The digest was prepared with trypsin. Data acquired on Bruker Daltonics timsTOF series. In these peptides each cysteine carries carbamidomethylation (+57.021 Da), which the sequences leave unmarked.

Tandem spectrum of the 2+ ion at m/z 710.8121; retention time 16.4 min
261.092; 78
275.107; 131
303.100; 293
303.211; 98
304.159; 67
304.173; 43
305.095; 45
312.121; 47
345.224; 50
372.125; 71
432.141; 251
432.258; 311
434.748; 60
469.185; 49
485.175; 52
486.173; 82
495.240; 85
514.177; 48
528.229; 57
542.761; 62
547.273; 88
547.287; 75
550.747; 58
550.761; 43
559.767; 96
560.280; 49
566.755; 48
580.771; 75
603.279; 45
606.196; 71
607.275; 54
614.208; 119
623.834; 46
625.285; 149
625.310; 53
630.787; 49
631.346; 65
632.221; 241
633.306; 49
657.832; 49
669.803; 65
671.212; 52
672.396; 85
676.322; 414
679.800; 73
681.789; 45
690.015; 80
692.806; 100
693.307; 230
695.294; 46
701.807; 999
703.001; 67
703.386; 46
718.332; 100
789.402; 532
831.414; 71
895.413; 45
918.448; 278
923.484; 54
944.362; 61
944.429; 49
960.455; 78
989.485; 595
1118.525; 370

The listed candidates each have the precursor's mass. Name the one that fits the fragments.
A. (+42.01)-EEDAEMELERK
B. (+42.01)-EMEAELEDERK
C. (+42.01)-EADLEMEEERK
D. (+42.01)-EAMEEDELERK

Answer: B
The matched b and y ions number 3 for A, 14 for B, 3 for C and 6 for D.

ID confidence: probable
Peak assignments: y2 at 303.211; y3 at 432.258; y4 at 547.287; y5 at 676.322; y6 at 789.402; y7 at 918.448; y8 at 989.485; y8 2+ at 495.240; y9 at 1118.525; y9 2+ at 559.767; y10 2+ at 625.285; b2 at 303.100; b3 at 432.141; b5 at 632.221; y9-H2O 2+ at 550.761; b5-H2O at 614.208; a2 at 275.107; p-H2O 2+ at 701.807